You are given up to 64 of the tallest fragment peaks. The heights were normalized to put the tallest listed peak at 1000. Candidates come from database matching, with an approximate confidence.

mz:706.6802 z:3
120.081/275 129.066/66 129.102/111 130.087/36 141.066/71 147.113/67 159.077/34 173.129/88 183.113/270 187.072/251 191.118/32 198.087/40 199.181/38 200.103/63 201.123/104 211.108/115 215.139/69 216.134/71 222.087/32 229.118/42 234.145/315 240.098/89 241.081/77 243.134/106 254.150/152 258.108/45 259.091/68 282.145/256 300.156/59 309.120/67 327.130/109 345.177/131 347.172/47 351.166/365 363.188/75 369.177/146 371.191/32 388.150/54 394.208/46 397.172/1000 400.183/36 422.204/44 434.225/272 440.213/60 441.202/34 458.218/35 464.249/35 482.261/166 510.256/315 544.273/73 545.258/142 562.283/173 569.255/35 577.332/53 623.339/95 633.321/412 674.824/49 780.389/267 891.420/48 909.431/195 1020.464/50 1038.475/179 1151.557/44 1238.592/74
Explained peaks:
b4	397.172
y6	633.321
y2	234.145
b5	510.256
F immonium	120.081
y4	434.225
a2	183.113
y7	780.389
b3	282.145
int. AD	187.072
y8	909.431
y9	1038.475
y5	562.283
a5	482.261
a3	254.150
a4	369.177
y5-17	545.258
y3-18	345.177
b2	211.108
y1-18	129.102
int. LE	243.134
int. SL	201.123
b6	623.339
int. EQ-18	240.098
int. SL-28	173.129
int. EE-18	241.081
y3	363.188
y11	1238.592
y5-18	544.273
y2-18	216.134
int. LE-28	215.139
int. EE	259.091
y1	147.113
int. AQ	200.103
int. ADL	300.156
y9-18	1020.464
y12-18^2	674.824
y8-18	891.420
int. FAQ	347.172
int. EQ	258.108
y10	1151.557
int. DL	229.118
y1-17	130.087
int. AQAE	400.183
int. AD-28	159.077
int. LEQ	371.191
Peptide candidates:
#1 [-17.0265]-QVADLLEQSLEEFAQAESK (prob. 99%)
Formula: C92H144N22O35
Calculated mass: 2117.0164 Da
Bonds covered: 16 of 18
Source protein: 2-aminomuconic semialdehyde dehydrogenase (ALDH8A1, Q9H2A2)
Residues: 75-93
Measured neutral mass: 2117.019 Da

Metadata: Derived from Homo sapiens. Note that fragmentation was by HCD.